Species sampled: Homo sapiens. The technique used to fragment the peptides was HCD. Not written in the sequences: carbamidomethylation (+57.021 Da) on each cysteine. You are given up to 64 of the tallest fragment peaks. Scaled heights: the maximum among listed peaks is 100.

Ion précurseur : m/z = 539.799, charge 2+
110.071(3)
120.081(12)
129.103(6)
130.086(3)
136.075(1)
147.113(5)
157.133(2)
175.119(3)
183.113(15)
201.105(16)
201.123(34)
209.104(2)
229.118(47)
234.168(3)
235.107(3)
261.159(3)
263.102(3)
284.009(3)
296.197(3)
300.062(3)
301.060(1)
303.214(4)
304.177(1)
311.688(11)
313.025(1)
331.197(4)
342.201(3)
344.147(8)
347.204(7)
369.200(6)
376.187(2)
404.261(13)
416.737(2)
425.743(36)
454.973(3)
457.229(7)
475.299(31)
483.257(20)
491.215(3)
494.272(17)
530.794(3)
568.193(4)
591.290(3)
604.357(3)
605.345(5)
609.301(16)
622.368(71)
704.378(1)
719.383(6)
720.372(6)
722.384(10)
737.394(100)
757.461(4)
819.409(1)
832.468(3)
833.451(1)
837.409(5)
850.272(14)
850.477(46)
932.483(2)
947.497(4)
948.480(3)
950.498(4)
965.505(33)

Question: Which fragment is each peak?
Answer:
mz,ion
147.113,y1
303.214,y2
404.261,y3
475.299,y4
622.368,y5
311.688,y5++
737.394,y6
369.200,y6++
850.477,y7
425.743,y7++
965.505,y8
483.257,y8++
229.118,b2
342.201,b3
457.229,b4
932.483,b8
129.103,y1-H2O
130.086,y1-NH3
604.357,y5-H2O
605.345,y5-NH3
719.383,y6-H2O
720.372,y6-NH3
832.468,y7-H2O
833.451,y7-NH3
416.737,y7-H2O++
947.497,y8-H2O
948.480,y8-NH3
201.123,a2
530.794,parent-H2O++
235.107,DF-CO internal
263.102,DF internal
344.147,DID internal
376.187,IDF internal
491.215,DIDF internal
120.081,immonium F

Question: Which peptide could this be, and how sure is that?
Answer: LDIDFATRK
Estimated confidence: 99%

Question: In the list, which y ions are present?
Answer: y1, y2, y3, y4, y5, y6, y7 and y8.

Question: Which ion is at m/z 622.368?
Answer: The signal at m/z 622.368 is annotated y5: the last 5 residues (FATRK), charge 1+.

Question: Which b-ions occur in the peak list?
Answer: b2, b3, b4 and b8.

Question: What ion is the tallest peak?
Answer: m/z 737.394: y6, the last 6 residues (DFATRK), charge 1+.